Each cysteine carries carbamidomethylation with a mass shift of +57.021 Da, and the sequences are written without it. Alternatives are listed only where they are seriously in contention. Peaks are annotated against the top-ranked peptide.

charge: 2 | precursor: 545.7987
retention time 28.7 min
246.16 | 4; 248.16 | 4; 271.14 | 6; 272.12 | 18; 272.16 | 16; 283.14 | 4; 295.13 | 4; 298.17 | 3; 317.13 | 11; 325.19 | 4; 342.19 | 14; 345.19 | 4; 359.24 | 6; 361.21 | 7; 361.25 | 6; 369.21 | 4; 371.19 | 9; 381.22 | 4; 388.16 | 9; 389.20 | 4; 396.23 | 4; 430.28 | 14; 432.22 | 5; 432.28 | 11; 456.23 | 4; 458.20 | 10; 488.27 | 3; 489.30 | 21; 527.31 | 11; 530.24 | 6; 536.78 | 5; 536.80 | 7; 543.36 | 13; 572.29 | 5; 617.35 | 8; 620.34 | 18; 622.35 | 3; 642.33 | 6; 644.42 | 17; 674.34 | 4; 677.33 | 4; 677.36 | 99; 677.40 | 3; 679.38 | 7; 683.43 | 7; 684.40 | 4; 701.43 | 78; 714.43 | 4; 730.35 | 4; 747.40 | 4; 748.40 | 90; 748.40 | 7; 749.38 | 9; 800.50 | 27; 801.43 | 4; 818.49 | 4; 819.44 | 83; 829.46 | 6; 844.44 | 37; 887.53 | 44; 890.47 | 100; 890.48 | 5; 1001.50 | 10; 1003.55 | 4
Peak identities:
m/z 248.16: y2 +TK
m/z 361.25: y3 +I
m/z 432.28: y4 +A
m/z 489.30: y5 +G
m/z 620.34: y6 +M
m/z 677.36: y7 +G
m/z 748.40: y8 +A
m/z 819.44: y9 +A
m/z 890.48: y10 +A
m/z 1003.55: y11 +L
m/z 272.16: b3 +SLA
m/z 730.35: b9
m/z 801.43: y9-H2O
m/z 325.19: b4-H2O
m/z 396.23: b5-H2O
m/z 536.80: precursor-H2O++
m/z 271.14: internal AAAG
m/z 317.13: internal AGMG
Proposed peptide: SLAAAGMGAITK, confident
Formula: C46H83N13O15S; Calculated monoisotopic mass: 1089.5852 Da; Precursor error: -2.2 ppm; Share of listed intensity explained: 41%; Backbone bonds with an ion: 10 of 11; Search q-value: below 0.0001; Protein match: NAD/NADH-dependent eicosanoid dehydrogenase (CCNA_02095, A0A0H3C864); Residues: 108-119; Organism: Caulobacter vibrioides; Residues the ladder does not order: T11-K12
Apparently also in the isolation window: TTSVGTLAIAR (2+), giving y2 246.16, y3 359.24, b4 389.20, y4 430.28, y5 543.36, y7 701.43, y8 800.50, y9 887.53

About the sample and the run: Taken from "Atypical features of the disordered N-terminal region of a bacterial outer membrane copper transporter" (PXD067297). The sample derives from Caulobacter vibrioides NA1000. Sample conditions: strain: NA1000; medium: PYE. Proteins were cut into peptides with trypsin. For these measurements the instrument was timsTOF Pro.